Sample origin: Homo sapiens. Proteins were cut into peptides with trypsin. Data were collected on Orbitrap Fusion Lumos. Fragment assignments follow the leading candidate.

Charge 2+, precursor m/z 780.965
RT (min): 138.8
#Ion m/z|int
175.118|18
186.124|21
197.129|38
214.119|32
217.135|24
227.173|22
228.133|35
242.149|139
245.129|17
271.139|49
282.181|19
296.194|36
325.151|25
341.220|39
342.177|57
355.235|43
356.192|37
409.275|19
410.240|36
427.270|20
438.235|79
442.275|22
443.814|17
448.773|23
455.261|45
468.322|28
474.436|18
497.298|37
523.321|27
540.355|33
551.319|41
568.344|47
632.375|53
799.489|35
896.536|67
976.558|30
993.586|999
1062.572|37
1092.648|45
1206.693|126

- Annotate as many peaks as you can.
  - 175.12: y1
- 442.28: y4
- 799.49: y7
- 896.54: y8
- 448.77: y8 2+
- 993.59: y9
- 497.30: y9 2+
- 1092.65: y10
- 1206.69: y11
- 242.15: b3
- 355.24: b4
- 568.34: b6
- 976.56: y9-NH3
- 551.32: b6-NH3
- 186.12: int. NV-CO
- 197.13: int. VP
- 214.12: int. NV
- 217.14: int. PF-CO
- 227.17: int. LI
- 228.13: int. IN
- 245.13: int. PF
- 341.22: int. LIN
- 455.26: int. PPFL

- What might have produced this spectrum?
  GALINVPPPFLGLPR, 0.99

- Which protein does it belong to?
  Valine--tRNA ligase (VARS1, P26640), residues 619 to 633.

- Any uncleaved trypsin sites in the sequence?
  The peptide contains none.

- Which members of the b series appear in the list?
  b3, b4 and b6.

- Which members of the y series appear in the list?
  y1, y4, y7, y8, y9, y10 and y11.